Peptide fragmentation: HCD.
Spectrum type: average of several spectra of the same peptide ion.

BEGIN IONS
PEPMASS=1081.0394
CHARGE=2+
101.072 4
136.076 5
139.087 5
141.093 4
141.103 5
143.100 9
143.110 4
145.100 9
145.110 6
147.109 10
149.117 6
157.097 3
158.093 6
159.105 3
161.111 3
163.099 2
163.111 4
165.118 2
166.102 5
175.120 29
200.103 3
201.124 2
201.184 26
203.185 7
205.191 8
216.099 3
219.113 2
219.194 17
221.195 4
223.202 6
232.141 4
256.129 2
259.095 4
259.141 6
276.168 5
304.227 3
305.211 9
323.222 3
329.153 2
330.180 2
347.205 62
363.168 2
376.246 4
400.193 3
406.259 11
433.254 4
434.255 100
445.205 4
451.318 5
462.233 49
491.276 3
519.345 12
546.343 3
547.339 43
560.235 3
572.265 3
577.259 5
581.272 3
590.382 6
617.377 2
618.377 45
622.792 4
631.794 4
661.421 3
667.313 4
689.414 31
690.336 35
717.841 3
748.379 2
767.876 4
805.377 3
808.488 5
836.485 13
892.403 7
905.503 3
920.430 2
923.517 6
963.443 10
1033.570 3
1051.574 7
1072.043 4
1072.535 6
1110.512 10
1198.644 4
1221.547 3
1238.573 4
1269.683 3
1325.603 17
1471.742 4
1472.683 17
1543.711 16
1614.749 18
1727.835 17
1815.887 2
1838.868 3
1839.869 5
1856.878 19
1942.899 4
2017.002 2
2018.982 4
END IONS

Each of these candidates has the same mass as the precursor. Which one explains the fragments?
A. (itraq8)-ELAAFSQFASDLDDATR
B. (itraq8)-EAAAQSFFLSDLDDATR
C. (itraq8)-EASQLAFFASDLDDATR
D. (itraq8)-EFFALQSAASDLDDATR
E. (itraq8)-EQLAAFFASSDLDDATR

A, i.e. (itraq8)-ELAAFSQFASDLDDATR. Ion matches (b and y): 25 for A, 12 for B, 16 for C, 14 for D and 12 for E.

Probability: 99%
Labelled peaks:
- 175.120: y1
- 276.168: y2
- 347.205: y3
- 462.233: y4
- 577.259: y5
- 805.377: y7
- 892.403: y8
- 963.443: y9
- 1110.512: y10
- 1238.573: y11
- 1325.603: y12
- 1472.683: y13
- 1543.711: y14
- 1614.749: y15
- 1727.835: y16
- 434.255: b1
- 547.339: b2
- 618.377: b3
- 689.414: b4
- 836.485: b5
- 923.517: b6
- 1051.574: b7
- 1198.644: b8
- 1269.683: b9
- 1471.742: b11
- 158.093: y1-NH3
- 259.141: y2-NH3
- 330.180: y3-NH3
- 445.205: y4-NH3
- 560.235: y5-NH3
- 1221.547: y11-NH3
- 905.503: b6-H2O
- 1033.570: b7-H2O
- 406.259: a1
- 519.345: a2
- 590.382: a3
- 661.421: a4
- 808.488: a5
- 1072.043: precursor-H2O(2+)
- 1072.535: precursor-NH3(2+)
- 216.099: int(SQ)
- 219.113: int(AF)
- 363.168: int(FSQ)
- 101.072: imm Q
- 305.211: whole tag